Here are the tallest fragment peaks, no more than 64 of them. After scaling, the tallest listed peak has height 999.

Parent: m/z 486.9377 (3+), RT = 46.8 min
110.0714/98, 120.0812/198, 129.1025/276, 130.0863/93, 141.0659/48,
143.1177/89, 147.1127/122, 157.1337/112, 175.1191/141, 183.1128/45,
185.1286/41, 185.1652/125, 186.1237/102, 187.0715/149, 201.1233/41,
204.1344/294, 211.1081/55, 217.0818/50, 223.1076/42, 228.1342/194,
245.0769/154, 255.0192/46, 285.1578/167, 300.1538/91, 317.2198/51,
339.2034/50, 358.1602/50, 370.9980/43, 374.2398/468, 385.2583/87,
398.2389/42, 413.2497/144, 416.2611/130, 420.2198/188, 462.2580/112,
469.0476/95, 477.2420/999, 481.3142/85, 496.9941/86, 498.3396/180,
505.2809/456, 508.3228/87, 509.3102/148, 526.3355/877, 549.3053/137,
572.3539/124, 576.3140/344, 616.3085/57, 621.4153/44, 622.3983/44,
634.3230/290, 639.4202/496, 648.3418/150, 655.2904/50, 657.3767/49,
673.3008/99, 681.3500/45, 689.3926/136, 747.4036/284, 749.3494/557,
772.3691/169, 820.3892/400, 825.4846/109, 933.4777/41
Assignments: 129.10: y1-H2O, 130.09: y1-NH3, 147.11: y1, 157.13: internal LA-CO, 185.13: internal LA, 186.12: y2-H2O, 187.07: internal AD, 204.13: y2, 217.08: internal DE-CO, 228.13: internal LN, 245.08: internal DE, 285.16: internal LNG, 300.15: internal LAD, 317.22: y3, 339.20: b3-NH3, 374.24: y4, 385.26: a4, 398.24: internal LNGI, 413.25: b4, 498.34: a5, 505.28: y5, 508.32: b5-H2O, 509.31: b5-NH3, 526.34: b5, 616.31: y6-H2O, 621.42: b6-H2O, 622.40: b6-NH3, 634.32: y6, 639.42: b6, 648.34: b13-NH3++, 749.35: y7, 820.39: y8, 825.48: b8, 933.48: y9
Peptide: KLNGILADEMGLGK (0.99)
Molecular formula: C63H111N17O20S | Share of listed intensity explained: 61% | Bonds covered: 10 of 13 | Protein match: Helicase SRCAP (SRCAP, Q6ZRS2) | Measured neutral mass: 1457.791 Da

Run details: Sample organism: Homo sapiens. Protease for the digest: trypsin. The fragments were produced by HCD.